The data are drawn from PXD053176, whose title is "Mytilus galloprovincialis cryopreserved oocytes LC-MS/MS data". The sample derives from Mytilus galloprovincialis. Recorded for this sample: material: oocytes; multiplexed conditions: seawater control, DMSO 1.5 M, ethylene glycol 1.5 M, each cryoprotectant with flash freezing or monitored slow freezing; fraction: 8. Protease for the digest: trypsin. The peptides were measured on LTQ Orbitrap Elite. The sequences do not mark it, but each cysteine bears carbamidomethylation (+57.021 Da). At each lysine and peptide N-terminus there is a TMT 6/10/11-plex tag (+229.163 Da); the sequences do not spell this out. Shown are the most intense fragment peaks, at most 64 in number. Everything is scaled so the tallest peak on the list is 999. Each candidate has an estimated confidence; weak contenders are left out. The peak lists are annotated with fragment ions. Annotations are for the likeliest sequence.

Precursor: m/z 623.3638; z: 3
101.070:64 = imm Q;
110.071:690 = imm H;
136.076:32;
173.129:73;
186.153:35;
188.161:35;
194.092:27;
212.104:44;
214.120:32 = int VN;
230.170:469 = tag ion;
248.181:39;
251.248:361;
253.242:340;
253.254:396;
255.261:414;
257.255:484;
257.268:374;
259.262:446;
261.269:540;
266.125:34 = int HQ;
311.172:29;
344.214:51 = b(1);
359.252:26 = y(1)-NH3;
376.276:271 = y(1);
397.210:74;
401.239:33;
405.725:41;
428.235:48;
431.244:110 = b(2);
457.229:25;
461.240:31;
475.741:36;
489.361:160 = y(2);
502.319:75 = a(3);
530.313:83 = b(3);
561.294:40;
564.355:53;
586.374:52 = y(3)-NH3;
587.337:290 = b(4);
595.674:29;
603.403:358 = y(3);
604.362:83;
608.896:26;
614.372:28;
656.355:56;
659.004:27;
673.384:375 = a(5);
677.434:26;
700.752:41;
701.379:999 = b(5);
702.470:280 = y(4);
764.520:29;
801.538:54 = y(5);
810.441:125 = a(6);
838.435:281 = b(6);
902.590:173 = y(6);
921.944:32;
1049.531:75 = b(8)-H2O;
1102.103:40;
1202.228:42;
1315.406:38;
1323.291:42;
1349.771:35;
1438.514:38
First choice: NSVGNHQTVVNLK
Conf.: 0.99
Close rivals: none
Calculated monoisotopic mass: 1867.0681 Da
Precursor error: +0.8 ppm
Matched intensity: 52%
Backbone bonds with an ion: 12 of 12
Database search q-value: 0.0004
Precursor neutral mass: 1867.070 Da